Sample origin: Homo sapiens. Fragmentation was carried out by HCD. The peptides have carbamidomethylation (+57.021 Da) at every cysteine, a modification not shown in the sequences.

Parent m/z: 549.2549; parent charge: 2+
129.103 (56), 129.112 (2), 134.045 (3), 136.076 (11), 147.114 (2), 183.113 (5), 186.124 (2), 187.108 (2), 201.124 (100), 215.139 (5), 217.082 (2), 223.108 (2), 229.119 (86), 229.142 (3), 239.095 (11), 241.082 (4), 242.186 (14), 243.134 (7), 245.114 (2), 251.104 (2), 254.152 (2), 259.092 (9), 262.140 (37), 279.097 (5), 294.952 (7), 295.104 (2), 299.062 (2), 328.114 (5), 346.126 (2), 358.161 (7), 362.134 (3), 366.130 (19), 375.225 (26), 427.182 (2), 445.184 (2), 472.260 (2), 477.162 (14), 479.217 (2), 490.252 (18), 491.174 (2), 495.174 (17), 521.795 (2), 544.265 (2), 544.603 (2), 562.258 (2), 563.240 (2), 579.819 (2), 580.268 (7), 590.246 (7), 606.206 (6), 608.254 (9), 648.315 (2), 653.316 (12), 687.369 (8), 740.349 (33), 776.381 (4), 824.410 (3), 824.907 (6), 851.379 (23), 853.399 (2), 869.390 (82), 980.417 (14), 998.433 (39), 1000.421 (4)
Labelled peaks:
134.05: y1 +D
262.14: y2 +K
375.23: y3 +L
490.25: y4 +D
653.32: y5 +Y
740.35: y6 +S
869.39: y7 +E
998.43: y8 +E
229.12: b2 +VE
358.16: b3 +E
608.25: b5 +SY
245.11: y2-NH3
851.38: y7-H2O
980.42: y8-H2O
427.18: b4-H2O
590.25: b5-H2O
201.12: a2
217.08: internal ES
223.11: internal SY-CO
241.08: internal EE-H2O
242.19: internal LK
251.10: internal SY
259.09: internal EE
279.10: internal YD
328.11: internal EES-H2O
346.13: internal EES
366.13: internal SYD
479.22: internal SYDL
495.17: internal ESYD
136.08: imm. Y
Suggested sequence: VEESYDLKD, probability 99%
Formula: C47H72N10O20
Calculated mass: 1096.4924 Da
Protein: Serpin B3 (SERPINB3, P29508)
Taxon: Homo sapiens